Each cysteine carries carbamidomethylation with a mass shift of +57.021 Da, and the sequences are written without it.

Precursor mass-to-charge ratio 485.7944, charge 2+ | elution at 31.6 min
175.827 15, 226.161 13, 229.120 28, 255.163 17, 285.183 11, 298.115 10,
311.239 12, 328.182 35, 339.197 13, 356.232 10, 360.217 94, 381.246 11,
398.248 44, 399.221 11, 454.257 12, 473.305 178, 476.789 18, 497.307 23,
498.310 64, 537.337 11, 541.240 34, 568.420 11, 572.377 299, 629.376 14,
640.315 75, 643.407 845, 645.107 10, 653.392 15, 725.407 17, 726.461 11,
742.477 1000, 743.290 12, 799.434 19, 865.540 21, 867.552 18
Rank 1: DIVAVIGGVK
Confidence: confident, 99%
Formula: C44H79N11O13
Mass error: -12.0 ppm
Intensity explained: 83%
Cleavages seen: 6 of 9
Protein's organism: Periconia digitata
Measured neutral mass: 969.574 Da
Residues whose order the peaks leave open: D1-I2, V9-K10
Ion assignments: 360.217 -> y4 | 473.305 -> y5 | 572.377 -> y6 | 643.407 -> y7 | 742.477 -> y8 | 229.120 -> b2 | 328.182 -> b3 | 399.221 -> b4 | 725.407 -> b8 | 476.789 -> parent-H2O²⁺

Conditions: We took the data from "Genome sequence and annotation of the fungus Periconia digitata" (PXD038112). Sample source (organism): Periconia digitata. The sample: strain: Y3 (CNCM I-4278); material: mycelium. Protease for the digest: trypsin. Acquired on timsTOF Pro.